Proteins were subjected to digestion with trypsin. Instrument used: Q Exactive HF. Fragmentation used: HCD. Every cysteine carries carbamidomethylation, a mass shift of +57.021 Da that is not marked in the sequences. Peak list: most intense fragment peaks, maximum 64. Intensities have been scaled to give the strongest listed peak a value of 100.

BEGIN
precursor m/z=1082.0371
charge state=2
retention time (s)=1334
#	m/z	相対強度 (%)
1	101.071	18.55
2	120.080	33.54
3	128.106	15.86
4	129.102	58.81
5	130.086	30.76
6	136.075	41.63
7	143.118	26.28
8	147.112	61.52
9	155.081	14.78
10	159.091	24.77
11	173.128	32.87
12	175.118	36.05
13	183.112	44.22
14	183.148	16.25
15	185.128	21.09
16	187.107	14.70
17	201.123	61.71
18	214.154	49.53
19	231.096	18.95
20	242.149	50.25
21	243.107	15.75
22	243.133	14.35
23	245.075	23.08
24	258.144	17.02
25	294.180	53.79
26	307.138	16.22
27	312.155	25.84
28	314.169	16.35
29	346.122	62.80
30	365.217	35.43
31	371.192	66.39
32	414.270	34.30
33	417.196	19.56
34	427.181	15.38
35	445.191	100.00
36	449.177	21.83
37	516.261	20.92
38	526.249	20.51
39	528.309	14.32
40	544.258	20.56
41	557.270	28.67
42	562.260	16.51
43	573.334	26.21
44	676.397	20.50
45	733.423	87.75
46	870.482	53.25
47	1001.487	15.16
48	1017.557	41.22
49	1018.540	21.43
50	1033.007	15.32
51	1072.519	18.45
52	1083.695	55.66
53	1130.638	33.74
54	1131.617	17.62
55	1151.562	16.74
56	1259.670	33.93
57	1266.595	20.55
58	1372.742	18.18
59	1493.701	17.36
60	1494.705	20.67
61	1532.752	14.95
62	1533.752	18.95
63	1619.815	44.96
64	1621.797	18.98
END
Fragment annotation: b4 = 445.19 | y7 = 733.42 | internal TED = 346.12 | b2 = 201.12 | y1 = 147.11 | y1-18 = 129.10 | y2 = 294.18 | y8 = 870.48 | y14 = 1619.82 | b2-18 = 183.11 | y9 = 1017.56 | y3 = 365.22 | y11 = 1259.67 | y10 = 1130.64 | imm(F) = 120.08 | a2 = 173.13 | y1-17 = 130.09 | b3-18 = 312.16 | internal ED = 245.08 | internal LA = 185.13 | a5 = 516.26 | b5 = 544.26 | b5-18 = 526.25 | y6 = 676.40 | a4 = 417.20 | internal TE = 231.10 | y12 = 1372.74 | b4-18 = 427.18 | internal GP = 155.08 | internal VS = 187.11 | internal LE = 243.13
Proposed sequence: VTEDVSCLELFHGPTLAFK
Assignment confidence: very strong
Other candidates: none in contention
Mods: only the fixed ones | Formula: C98H151N23O30S | Monoisotopic mass: 2162.0718 Da | Mass error: -5.6 ppm | Intensity explained: 58% | Cleavages seen: 13 of 18 | Precursor neutral mass: 2162.060 Da | Order not shown by the fragments: V1-T2, E3-D4, S6-C7, P14-L16